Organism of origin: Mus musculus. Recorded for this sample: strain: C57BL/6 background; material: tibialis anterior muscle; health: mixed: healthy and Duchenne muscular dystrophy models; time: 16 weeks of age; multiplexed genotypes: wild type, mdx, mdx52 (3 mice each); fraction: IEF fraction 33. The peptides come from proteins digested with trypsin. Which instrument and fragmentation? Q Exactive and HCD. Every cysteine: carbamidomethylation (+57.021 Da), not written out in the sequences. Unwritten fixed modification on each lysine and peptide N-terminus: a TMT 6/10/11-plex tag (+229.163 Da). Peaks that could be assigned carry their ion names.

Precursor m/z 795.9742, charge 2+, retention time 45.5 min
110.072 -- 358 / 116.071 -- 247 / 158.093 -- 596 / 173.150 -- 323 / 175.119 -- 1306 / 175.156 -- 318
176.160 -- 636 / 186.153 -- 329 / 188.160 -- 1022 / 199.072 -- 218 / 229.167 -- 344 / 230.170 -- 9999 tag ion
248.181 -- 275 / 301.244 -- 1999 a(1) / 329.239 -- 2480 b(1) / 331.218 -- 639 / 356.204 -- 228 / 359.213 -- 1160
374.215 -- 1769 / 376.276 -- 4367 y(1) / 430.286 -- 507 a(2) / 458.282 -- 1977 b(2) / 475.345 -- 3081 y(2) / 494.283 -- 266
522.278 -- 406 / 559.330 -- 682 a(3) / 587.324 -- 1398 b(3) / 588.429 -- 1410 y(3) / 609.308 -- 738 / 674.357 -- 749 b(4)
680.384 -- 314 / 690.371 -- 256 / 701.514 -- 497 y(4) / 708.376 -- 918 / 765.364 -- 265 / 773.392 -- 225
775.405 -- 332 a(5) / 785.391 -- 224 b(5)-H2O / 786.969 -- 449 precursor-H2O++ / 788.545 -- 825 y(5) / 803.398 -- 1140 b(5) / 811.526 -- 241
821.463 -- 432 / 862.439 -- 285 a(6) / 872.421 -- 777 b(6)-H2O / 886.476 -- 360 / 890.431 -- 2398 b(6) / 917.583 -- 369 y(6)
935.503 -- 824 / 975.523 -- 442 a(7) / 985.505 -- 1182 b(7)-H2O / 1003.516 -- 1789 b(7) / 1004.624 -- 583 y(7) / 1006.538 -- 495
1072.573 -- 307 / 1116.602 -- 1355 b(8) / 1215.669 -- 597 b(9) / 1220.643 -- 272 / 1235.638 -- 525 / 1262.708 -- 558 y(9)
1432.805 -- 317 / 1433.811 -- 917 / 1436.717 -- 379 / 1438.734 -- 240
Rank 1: VEESESLIVK, probability 99%
Chemical formula: C65[13C]8H125N13[15N]2O23 | Monoisotopic mass: 1589.9282 Da | Precursor error: +3.6 ppm | Source protein: Obscurin-like protein 1 (Obsl1, D3YYU8) | Residues: 756-765 | Species: Mus musculus